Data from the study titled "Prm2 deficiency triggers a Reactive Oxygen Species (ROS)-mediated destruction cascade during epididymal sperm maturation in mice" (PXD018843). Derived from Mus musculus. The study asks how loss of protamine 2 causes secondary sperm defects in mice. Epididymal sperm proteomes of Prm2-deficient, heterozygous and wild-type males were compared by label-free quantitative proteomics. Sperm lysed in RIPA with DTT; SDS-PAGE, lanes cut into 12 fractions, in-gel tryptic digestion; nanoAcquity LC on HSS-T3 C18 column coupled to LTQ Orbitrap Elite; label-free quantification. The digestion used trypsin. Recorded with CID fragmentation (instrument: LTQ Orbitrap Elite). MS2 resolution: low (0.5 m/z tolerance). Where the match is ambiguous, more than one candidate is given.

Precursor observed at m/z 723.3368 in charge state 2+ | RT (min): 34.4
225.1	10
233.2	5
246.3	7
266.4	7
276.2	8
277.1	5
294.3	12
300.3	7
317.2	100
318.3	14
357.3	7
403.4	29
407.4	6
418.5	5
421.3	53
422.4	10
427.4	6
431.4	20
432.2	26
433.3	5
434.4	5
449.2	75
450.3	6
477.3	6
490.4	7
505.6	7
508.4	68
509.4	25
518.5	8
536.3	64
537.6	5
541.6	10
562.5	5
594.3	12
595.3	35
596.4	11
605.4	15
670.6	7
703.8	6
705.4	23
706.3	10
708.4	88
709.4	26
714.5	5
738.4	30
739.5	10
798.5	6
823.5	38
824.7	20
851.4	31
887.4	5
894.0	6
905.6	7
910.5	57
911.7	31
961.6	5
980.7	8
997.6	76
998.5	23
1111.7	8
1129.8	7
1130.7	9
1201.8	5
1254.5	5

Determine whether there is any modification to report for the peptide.
Reportable modification: yes; cyclisation to pyroglutamate on the N-terminus.

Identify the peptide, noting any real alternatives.
1) [Gln->pyro-Glu]-QLSHSSDLYDAAR	99%

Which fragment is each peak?
246.3 is y2, 317.2 is y3, 595.3 is y5, 708.4 is y6, 823.5 is y7, 910.5 is y8, 997.6 is y9, 225.1 is b2, 449.2 is b4, 536.3 is b5, 738.4 is b7, 851.4 is b8, 300.3 is y3-NH3, 403.4 is y7-H2O^2, 294.3 is b3-H2O, 431.4 is b4-H2O, 605.4 is b6-H2O, 1111.7 is b10-H2O, 421.3 is a4, 432.2 is y4 or b4-NH3, 714.5 is prec-H2O^2, 450.3 is b4 iso1, 596.4 is y5 iso1, 709.4 is y6 iso1, 739.5 is b7 iso1, 824.7 is y7 iso1, 911.7 is y8 iso1, 998.5 is y9 iso1

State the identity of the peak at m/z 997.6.
The ion observed at m/z 997.6 is y9. It represents the last 9 residues (SSDLYDAAR), charge 1+.

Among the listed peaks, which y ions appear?
y2, y3, y5, y6, y7, y8 and y9.

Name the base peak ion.
m/z 317.2 is labelled y3, which refers to the last 3 residues (AAR), charge 1+.